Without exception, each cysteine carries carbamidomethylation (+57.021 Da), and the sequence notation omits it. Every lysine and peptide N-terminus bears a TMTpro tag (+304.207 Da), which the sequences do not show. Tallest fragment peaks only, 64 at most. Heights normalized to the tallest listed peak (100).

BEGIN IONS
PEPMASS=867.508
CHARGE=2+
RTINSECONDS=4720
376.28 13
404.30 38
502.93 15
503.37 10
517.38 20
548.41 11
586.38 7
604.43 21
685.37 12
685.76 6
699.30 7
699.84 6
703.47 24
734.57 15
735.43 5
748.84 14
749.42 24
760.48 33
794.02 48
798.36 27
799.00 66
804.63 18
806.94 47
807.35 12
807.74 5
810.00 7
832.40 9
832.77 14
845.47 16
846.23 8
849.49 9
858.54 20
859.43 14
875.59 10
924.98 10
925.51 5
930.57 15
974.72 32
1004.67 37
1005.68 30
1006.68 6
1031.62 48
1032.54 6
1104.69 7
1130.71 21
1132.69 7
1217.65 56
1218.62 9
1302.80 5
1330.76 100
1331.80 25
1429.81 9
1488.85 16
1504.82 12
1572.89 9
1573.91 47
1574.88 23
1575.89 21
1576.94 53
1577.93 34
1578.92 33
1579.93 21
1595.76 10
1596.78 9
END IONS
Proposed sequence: VLSVTAVGTGLGEAR
Certainty: 0.99
Other contenders: none
Modified residues: only the fixed ones | Calculated monoisotopic mass: 1733.0008 Da | Matched intensity: 42% | Cleavages seen: 10 of 14 | From protein: Phosphoribosylamine--glycine ligase (purD, A0A291QBS9) | Species: Streptomyces formicae | Precursor neutral mass: 1733.001 Da | Residues the ladder does not order: G8-T9, G10-L11, G12-E13, A14-R15
Peak labels: 760.48 is y8 | 930.57 is y10 +AV | 1031.62 is y11 +T | 1130.71 is y12 +V | 1217.65 is y13 +S | 1330.76 is y14 +L | 404.30 is b1 +V | 517.38 is b2 +L | 604.43 is b3 +S | 804.63 is b5 +VT | 875.59 is b6 +A | 974.72 is b7 +V | 1132.69 is b9 +GT | 1302.80 is b11 +GL | 1488.85 is b13 +GE | 586.38 is b3-18 | 376.28 is a1 | 1104.69 is a9 | 685.37 is y7-18 or b4-18 | 703.47 is b4 or y7 | 858.54 is p-18^2 | 1032.54 is y11+i | 1218.62 is y13+i | 1331.80 is y14+i

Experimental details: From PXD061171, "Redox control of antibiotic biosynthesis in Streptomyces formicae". Organism: Streptomyces formicae. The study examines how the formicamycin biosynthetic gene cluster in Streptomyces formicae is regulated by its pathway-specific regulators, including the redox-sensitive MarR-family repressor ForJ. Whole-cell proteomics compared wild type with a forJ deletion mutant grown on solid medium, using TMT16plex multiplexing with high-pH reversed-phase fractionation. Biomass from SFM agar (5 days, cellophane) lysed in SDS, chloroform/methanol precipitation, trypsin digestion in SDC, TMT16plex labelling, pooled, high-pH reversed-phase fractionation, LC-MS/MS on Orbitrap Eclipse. The sample: material: whole-cell biomass; medium: SFM agar; time: 5 days growth. Digestion was done with trypsin. MS2 spectra: CID, acquired on Orbitrap Eclipse. The fragment scans are low resolution (about ±0.5 m/z).